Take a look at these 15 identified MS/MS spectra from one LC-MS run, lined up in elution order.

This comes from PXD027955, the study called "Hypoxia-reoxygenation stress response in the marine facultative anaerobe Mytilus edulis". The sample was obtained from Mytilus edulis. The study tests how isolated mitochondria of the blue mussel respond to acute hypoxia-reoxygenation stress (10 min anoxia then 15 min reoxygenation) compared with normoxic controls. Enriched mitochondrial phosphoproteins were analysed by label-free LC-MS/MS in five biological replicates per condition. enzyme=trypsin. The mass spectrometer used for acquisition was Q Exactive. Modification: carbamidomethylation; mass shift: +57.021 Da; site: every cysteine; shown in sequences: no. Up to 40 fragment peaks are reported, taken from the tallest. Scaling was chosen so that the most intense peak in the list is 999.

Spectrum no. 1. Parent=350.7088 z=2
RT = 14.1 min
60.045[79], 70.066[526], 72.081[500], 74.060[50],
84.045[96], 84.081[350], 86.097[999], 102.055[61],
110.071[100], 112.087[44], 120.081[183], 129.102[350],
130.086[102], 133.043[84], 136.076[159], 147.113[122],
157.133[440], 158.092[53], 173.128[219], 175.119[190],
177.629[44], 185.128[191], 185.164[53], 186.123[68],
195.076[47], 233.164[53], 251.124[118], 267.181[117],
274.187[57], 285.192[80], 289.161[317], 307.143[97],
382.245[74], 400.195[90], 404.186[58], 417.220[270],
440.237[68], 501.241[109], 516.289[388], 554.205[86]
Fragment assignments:
72.081 V immonium
84.045 Q-NH3 immonium
86.097 L/I immonium
112.087 R-NH3 immonium
157.133 a2
158.092 y1-NH3
175.119 y1
185.128 b2
289.161 y3
400.195 y4-NH3
417.220 y4
516.289 y5
Candidate peptides:
#1 ALVQGGR (95%)
Theoretical neutral mass: 699.4028 Da; Matched intensity: 50%; Bonds covered: 4 of 6; Order not fixed by the main ion series: A1-L2

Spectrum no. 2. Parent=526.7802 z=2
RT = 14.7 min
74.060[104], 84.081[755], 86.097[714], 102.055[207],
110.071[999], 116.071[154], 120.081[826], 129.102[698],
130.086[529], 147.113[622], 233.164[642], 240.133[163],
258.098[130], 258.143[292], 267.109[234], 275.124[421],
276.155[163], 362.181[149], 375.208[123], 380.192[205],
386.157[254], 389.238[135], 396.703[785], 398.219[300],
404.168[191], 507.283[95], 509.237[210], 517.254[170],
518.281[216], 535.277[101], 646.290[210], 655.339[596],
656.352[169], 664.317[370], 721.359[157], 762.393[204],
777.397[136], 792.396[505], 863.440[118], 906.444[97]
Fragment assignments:
84.081 K-NH3 immonium
86.097 L/I immonium
102.055 E immonium
110.071 H immonium
120.081 F immonium
129.102 y1-H2O
130.086 y1-NH3
147.113 y1
233.164 a2
258.143 y2-H2O
267.109 int HE
275.124 int HH
276.155 y2
362.181 int HEI-H2O
380.192 int HEI
386.157 int HHE-H2O
389.238 y3
396.703 y6(2+)
398.219 b3
404.168 int HHE
507.283 a4
509.237 int HEIE
517.254 int IHHE
518.281 y4
535.277 b4
655.339 y5
664.317 b5
777.397 b6
792.396 y6
906.444 b7
Candidate peptides:
#1 FIHHEIEK (99%)
Theoretical neutral mass: 1051.5451 Da; Matched intensity: 88%; Bonds covered: 6 of 7; Order not fixed by the main ion series: F1-I2

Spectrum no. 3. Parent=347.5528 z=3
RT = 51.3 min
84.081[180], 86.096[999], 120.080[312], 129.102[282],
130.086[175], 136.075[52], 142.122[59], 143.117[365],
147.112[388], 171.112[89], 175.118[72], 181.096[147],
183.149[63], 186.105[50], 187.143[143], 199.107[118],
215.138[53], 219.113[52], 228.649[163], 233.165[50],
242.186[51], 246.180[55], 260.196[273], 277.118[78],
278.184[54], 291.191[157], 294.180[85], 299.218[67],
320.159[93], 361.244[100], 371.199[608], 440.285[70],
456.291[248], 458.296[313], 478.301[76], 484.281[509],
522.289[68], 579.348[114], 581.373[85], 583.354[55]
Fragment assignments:
84.081 K-NH3 immonium
86.096 L/I immonium
120.080 b2-NH3(2+)
129.102 y1-H2O
130.086 y1-NH3
147.112 y1
171.112 int PT-CO
181.096 int PT-H2O
186.105 b3(2+)
187.143 int TL-CO
199.107 int PT
215.138 int TL
242.186 y2-H2O
260.196 y2
361.244 y3
371.199 b3
440.285 y4-H2O
456.291 a4
458.296 y4
484.281 b4
583.354 b5
Candidate peptides:
#1 VRDIVPTLK (99%)
Theoretical neutral mass: 1039.6390 Da; Matched intensity: 74%; Bonds covered: 6 of 8; Order not fixed by the main ion series: V1-D3

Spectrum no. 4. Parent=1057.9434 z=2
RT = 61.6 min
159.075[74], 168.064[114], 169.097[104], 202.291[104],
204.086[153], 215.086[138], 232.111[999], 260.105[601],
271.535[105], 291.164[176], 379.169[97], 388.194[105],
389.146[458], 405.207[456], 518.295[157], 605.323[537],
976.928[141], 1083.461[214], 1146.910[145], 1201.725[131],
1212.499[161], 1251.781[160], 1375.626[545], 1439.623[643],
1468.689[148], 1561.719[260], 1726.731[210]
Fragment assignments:
159.075 int TG
232.111 a2
260.105 b2
291.164 y3
389.146 b3
405.207 y4
518.295 y5
605.323 y6
1083.461 y10
1212.499 y11
1375.626 y14-CH4SO
1439.623 y14
1726.731 y17
Candidate peptides:
#1 CVETGEGGLEEM(ox)SDSLNGSK (90%)
Theoretical neutral mass: 2113.8780 Da; Matched intensity: 73%; Bonds covered: 9 of 19; Order not fixed by the main ion series: C1-V2, T4-E6, G7-L9, E11-D14, G18-K20

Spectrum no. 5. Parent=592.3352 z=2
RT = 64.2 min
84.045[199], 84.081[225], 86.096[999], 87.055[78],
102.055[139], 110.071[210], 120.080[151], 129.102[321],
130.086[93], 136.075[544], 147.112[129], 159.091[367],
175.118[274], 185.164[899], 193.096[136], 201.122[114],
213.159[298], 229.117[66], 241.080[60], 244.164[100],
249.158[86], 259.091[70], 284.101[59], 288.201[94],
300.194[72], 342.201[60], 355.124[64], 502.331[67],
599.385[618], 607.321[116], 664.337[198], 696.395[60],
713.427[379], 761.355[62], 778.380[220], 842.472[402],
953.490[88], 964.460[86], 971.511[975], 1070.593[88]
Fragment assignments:
84.045 E-H2O immonium
86.096 L/I immonium
87.055 N immonium
102.055 E immonium
175.118 y1
185.164 a2
201.122 int VE-CO
213.159 b2
229.117 int VE
241.080 int EE-H2O
259.091 int EE
288.201 y2
300.194 y5(2+)
342.201 b3
502.331 y4
599.385 y5
696.395 y6-NH3
713.427 y6
842.472 y7
971.511 y8
Candidate peptides:
#1 LVEENPTILR (99%)
Theoretical neutral mass: 1182.6608 Da; Matched intensity: 64%; Bonds covered: 7 of 9; Order not fixed by the main ion series: L1-V2, T7-I8

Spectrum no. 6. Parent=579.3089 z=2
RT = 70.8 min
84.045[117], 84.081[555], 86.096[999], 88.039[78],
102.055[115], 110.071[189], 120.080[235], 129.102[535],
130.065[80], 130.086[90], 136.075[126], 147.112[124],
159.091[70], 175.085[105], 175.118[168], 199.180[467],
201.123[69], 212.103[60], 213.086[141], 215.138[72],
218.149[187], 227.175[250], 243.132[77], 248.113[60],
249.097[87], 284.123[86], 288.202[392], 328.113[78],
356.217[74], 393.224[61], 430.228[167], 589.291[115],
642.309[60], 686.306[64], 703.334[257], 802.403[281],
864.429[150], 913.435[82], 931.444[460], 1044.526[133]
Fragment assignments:
84.045 E-H2O immonium
86.096 L/I immonium
88.039 D immonium
102.055 E immonium
175.118 y1
199.180 a2
215.138 int LE-CO
227.175 b2
243.132 int LE
288.202 y2
356.217 b3
589.291 y5
686.306 y6-NH3
703.334 y6
802.403 y7
913.435 y8-H2O
931.444 y8
1044.526 y9
Candidate peptides:
#1 ILEVNGEDLR (99%)
Theoretical neutral mass: 1156.6088 Da; Matched intensity: 56%; Bonds covered: 7 of 9; Order not fixed by the main ion series: G6-D8

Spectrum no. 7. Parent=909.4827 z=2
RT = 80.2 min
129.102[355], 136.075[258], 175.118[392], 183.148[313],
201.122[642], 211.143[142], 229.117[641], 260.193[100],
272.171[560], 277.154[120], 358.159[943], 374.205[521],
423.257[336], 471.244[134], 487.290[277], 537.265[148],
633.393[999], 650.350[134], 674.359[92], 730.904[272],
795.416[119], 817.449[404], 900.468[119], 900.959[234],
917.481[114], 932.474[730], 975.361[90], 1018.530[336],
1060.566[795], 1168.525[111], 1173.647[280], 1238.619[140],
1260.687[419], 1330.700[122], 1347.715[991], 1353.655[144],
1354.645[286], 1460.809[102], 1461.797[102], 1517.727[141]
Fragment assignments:
175.118 y1
201.122 a2
229.117 b2
358.159 b3
471.244 b4
674.359 y12(2+)
730.904 y13(2+)
795.416 y14(2+)
817.449 y7
900.468 precursor-H2O(2+)
900.959 precursor-NH3(2+)
932.474 y8
1060.566 y9
1173.647 y10
1260.687 y11
1330.700 y12-NH3
1347.715 y12
1460.809 y13
Candidate peptides:
#1 DLEISSLKDEVANTKR (99%)
Theoretical neutral mass: 1816.9531 Da; Matched intensity: 56%; Bonds covered: 9 of 15; Order not fixed by the main ion series: D1-L2, E10-K15

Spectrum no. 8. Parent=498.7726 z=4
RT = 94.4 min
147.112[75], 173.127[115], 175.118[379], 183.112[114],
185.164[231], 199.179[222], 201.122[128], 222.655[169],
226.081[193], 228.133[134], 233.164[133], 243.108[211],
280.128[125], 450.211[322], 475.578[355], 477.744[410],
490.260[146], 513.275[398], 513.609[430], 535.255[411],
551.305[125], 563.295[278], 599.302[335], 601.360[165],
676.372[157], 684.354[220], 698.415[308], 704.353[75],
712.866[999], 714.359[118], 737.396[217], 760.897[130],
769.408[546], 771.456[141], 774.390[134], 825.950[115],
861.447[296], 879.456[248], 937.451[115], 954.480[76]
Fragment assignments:
175.118 y1
222.655 y3(2+)
226.081 b2-NH3
228.133 int QV
243.108 b2
475.578 y12(3+)
477.744 y7(2+)
513.275 y13(3+)
513.609 y13(3+) iso1
535.255 y8(2+)
599.302 y9(2+)
684.354 y11(2+)
704.353 y12-NH3(2+)
712.866 y12(2+)
760.897 y13-NH3(2+)
769.408 y13(2+)
774.390 y6-NH3
825.950 y14(2+)
937.451 y7-NH3
954.480 y7
Candidate peptides:
#1 NQVILGGIKDYMSEIRR (99%)
Theoretical neutral mass: 1991.0622 Da; Matched intensity: 61%; Bonds covered: 10 of 16; Order not fixed by the main ion series: N1-Q2, G7-I8, Y11-E14, I15-R16

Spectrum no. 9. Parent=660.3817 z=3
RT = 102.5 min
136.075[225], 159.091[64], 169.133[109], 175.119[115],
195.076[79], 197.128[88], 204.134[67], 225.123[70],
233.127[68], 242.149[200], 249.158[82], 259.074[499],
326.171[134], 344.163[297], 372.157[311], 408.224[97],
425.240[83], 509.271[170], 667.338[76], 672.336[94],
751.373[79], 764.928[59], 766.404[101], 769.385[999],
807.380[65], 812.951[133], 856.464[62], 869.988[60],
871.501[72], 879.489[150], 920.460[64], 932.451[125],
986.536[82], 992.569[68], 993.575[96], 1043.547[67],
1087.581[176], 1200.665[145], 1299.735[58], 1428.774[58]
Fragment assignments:
175.119 y1
225.123 b2-NH3
242.149 b2
812.951 y14(2+)
871.501 y7
986.536 y8
1087.581 y9
1200.665 y10
1299.735 y11
1428.774 y12
Candidate peptides:
#1 LQLPVEVLTDNKNVQLR (99%)
Theoretical neutral mass: 1978.1211 Da; Matched intensity: 20%; Bonds covered: 9 of 16; Order not fixed by the main ion series: L1-Q2, P4-V5, N11-L16

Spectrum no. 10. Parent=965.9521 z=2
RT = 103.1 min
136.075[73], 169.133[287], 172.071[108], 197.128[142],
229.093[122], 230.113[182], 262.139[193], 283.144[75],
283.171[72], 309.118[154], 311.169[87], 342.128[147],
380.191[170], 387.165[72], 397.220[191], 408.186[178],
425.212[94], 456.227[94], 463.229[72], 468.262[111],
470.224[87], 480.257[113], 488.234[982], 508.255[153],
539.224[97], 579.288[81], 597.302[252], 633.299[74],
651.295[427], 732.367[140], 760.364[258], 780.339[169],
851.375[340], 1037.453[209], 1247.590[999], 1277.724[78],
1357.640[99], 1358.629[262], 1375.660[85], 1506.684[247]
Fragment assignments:
136.075 Y immonium
169.133 int PV-CO
172.071 b2
197.128 int PV
229.093 b3
262.139 y2
309.118 b4-NH3
311.169 int GGPV
342.128 int PED
387.165 int WAE
397.220 a5
408.186 b5-NH3
425.212 b5
456.227 int PVMQ
468.262 int PLWA
470.224 y4-H2O
488.234 y4
539.224 b6-NH3
597.302 int PLWAE
651.295 y5
760.364 int PLWAEY
780.339 y6
851.375 y7
1037.453 y8
1247.590 y10
1357.640 y11-H2O
1358.629 y11-NH3
1375.660 y11
1506.684 y12
Candidate peptides:
#1 NGGPVMQPLWAEYPEDK (99%)
Theoretical neutral mass: 1929.8931 Da; Matched intensity: 84%; Bonds covered: 11 of 16; Order not fixed by the main ion series: N1-G2, P4-V5, P8-L9, P14-E15, D16-K17

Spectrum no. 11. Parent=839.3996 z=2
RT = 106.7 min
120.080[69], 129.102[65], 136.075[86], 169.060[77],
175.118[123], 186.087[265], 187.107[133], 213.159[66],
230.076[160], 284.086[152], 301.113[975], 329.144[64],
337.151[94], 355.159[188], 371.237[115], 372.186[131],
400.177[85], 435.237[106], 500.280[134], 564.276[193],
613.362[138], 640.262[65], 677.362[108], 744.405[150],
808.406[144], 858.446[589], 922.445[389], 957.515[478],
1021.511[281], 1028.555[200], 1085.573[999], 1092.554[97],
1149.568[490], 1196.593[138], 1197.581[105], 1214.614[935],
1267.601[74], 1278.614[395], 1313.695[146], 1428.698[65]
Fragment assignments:
169.060 b2-NH3
175.118 y1
186.087 b2
230.076 int ND
284.086 b3-NH3
301.113 b3
329.144 int NDV
371.237 y3-CH4SO
372.186 a4
400.177 b4
435.237 y3
500.280 y4-CH4SO
564.276 y4
613.362 y5-CH4SO
640.262 b7-NH3
677.362 y5
744.405 y6-CH4SO
808.406 y6
858.446 y7-CH4SO
922.445 y7
957.515 y8-CH4SO
1021.511 y8
1028.555 y9-CH4SO
1085.573 y10-CH4SO
1092.554 y9
1149.568 y10
1214.614 y11-CH4SO
1278.614 y11
Candidate peptides:
#1 ANDVEGAVNMLELM(ox)R (99%)
Theoretical neutral mass: 1676.7862 Da; Matched intensity: 87%; Bonds covered: 12 of 14; Order not fixed by the main ion series: A1-N2, L13-M14

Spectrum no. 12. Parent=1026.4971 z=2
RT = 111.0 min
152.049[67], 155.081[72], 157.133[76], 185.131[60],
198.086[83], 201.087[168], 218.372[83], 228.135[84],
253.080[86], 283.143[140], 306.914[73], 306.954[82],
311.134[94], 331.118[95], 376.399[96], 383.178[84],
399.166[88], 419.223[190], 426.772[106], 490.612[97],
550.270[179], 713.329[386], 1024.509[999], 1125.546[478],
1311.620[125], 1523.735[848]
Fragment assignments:
201.087 b2
399.166 int PDW
419.223 y5
550.270 y6
713.329 y7
1024.509 y10
1125.546 y11
1311.620 y12
1523.735 y14
Candidate peptides:
#1 EAITNPDWTPTLYMGTGGK (90%)
Theoretical neutral mass: 2050.9670 Da; Matched intensity: 70%; Bonds covered: 8 of 18; Order not fixed by the main ion series: E1-A2, I3-N5, P6-D7, P10-L12, G15-K19

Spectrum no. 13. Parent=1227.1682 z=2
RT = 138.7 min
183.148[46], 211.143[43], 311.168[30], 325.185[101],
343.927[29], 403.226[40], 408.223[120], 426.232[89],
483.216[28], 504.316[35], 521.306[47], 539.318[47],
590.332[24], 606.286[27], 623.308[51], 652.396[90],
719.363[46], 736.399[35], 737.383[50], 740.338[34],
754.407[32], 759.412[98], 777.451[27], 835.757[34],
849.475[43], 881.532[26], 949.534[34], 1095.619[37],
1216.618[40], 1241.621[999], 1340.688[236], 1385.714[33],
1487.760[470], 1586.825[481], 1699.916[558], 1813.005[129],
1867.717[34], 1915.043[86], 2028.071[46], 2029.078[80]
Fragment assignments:
183.148 int PI-CO
211.143 int PI
325.185 int PIN
403.226 y3
408.223 b5-H2O
426.232 b5
483.216 int PQQE
539.318 int PINTI
623.308 b7-H2O
652.396 int PINTII
736.399 b8-H2O
737.383 b8-NH3
740.338 int PQQEAW
754.407 b8
759.412 y6
849.475 b9-H2O
949.534 b10-NH3
1095.619 b11-H2O
1241.621 y10
1340.688 y11
1487.760 y12
1586.825 y13
1699.916 y14
1813.005 y15
2028.071 y17
2029.078 y17 iso1
Candidate peptides:
#1 GGTPINTIIVFVPQQEAWVVER (90%)
Theoretical neutral mass: 2452.3114 Da; Matched intensity: 89%; Bonds covered: 9 of 21; Order not fixed by the main ion series: G1-I5, N6-T7, P13-E16, A17-V19, V20-R22

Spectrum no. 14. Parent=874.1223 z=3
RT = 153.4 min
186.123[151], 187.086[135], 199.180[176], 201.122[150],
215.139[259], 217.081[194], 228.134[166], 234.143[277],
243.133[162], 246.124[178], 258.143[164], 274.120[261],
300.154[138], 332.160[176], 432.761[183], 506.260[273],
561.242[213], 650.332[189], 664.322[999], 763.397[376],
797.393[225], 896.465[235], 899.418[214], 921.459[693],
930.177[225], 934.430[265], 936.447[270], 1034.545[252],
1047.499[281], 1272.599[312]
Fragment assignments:
201.122 int SI
215.139 int LE-CO
217.081 int TD
234.143 y2
243.133 int LE
246.124 a2
258.143 int SAV
274.120 b2
506.260 y5
664.322 y7
763.397 y8
921.459 y10
934.430 b8
1034.545 y11
1047.499 b9
Candidate peptides:
#1 SWTDSPLFLLEPSILSAVSAGTNSK (90%)
Theoretical neutral mass: 2619.3432 Da; Matched intensity: 61%; Bonds covered: 9 of 24; Order not fixed by the main ion series: S1-W2, T3-F8, L10-I14, S16-A17, S19-A20, G21-N23, S24-K25

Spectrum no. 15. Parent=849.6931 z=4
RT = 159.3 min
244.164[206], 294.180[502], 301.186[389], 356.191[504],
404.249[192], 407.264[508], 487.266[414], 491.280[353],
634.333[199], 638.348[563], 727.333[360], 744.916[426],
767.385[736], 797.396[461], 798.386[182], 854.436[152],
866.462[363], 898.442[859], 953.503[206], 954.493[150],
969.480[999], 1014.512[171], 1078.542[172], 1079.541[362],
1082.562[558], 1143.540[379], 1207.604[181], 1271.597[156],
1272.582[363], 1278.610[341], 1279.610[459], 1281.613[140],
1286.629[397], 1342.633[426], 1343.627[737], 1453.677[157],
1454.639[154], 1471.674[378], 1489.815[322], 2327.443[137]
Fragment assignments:
244.164 y2
294.180 int PPV
301.186 y3
407.264 int PPVL
487.266 y4
634.333 y5
744.916 y13(2+)
797.396 y6
854.436 b7
898.442 y7
953.503 b8
969.480 y8
1082.562 y9
1286.629 b11
Candidate peptides:
#1 EIFIVDHVFADLM(ox)M(ox)LTPPVLLATYFWGPK (90%)
Theoretical neutral mass: 3394.7386 Da; Matched intensity: 43%; Bonds covered: 12 of 28; Order not fixed by the main ion series: E1-H7, F9-D11, L12-T16, P17-L20, P28-K29
Likely also present: NIQAEEM(ox)VEFSSGLK [z=2] - b3 356.191, y4 404.249, y5 491.280, y6 638.348, y7 767.385, y8 866.462